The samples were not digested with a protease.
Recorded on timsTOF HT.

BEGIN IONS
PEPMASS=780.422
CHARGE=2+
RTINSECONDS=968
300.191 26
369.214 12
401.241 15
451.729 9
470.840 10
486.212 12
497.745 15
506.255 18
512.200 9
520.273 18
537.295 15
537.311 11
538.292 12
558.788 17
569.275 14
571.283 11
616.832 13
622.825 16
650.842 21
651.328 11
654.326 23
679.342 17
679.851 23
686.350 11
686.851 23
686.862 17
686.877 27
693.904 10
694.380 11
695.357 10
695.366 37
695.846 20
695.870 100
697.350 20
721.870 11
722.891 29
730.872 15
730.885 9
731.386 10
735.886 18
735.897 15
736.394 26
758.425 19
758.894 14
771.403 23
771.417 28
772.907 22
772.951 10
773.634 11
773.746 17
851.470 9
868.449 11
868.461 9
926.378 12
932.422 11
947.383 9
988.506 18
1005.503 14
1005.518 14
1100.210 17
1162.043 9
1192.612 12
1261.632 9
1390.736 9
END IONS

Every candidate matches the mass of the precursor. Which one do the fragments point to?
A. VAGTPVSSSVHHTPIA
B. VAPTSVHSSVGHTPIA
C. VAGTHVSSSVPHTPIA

B, sequence VAPTSVHSSVGHTPIA.

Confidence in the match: good, 90%
Marked peaks:
300.191: y3
369.214: b4
401.241: y4
537.295: b6-H2O
538.292: y5
571.283: b12-H2O^2+
679.342: b14^2+
686.350: y14-H2O^2+
694.380: y7
695.357: y14^2+
721.870: y15-H2O^2+
730.872: y15^2+
735.886: b15^2+
736.394: b15^2+ isotope
771.403: p-H2O^2+
868.449: y9
1005.518: y10